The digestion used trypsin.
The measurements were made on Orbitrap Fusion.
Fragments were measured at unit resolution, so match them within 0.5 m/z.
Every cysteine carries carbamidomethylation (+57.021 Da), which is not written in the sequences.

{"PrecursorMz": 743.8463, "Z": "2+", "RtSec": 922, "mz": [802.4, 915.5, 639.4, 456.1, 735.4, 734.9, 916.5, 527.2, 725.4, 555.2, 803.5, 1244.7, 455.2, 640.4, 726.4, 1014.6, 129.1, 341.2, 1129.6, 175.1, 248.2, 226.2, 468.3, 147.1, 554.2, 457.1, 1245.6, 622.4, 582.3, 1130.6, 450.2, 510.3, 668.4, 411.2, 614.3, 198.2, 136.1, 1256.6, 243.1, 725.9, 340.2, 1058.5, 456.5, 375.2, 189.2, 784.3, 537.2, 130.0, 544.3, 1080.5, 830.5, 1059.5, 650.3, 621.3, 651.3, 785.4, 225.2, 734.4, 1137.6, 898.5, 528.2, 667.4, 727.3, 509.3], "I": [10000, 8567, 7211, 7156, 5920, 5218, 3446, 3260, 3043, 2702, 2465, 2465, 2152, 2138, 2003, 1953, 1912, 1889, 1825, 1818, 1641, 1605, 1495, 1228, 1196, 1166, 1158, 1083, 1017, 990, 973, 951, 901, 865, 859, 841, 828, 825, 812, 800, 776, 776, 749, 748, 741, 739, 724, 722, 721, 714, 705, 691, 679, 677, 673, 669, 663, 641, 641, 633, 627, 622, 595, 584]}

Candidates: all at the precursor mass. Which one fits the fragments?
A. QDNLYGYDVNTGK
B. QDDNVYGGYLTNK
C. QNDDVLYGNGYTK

Choice C (QNDDVLYGNGYTK).

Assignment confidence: 0.99
Marked peaks: 147.1 y1 | 248.2 y2 | 411.2 y3 | 468.3 y4 | 582.3 y5 | 639.4 y6 | 802.4 y7 | 915.5 y8 | 1014.6 y9 | 1129.6 y10 | 1244.7 y11 | 243.1 b2 | 129.1 y1-H2O | 450.2 y4-H2O | 621.3 y6-H2O | 784.3 y7-H2O | 898.5 y8-NH3 | 225.2 b2-H2O | 226.2 b2-NH3 | 340.2 b3-H2O | 341.2 b3-NH3 | 455.2 b4-H2O | 456.1 b4-NH3 | 554.2 b5-H2O | 555.2 b5-NH3 | 667.4 b6-H2O | 668.4 b6-NH3 | 830.5 b7-H2O | 1058.5 b10-H2O | 544.3 a5 | 734.9 precursor-H2O++ | 136.1 Imm-Y | 640.4 y6 M+1 | 803.5 y7 M+1 | 916.5 y8 M+1 | 1130.6 y10 M+1 | 1245.6 y11 M+1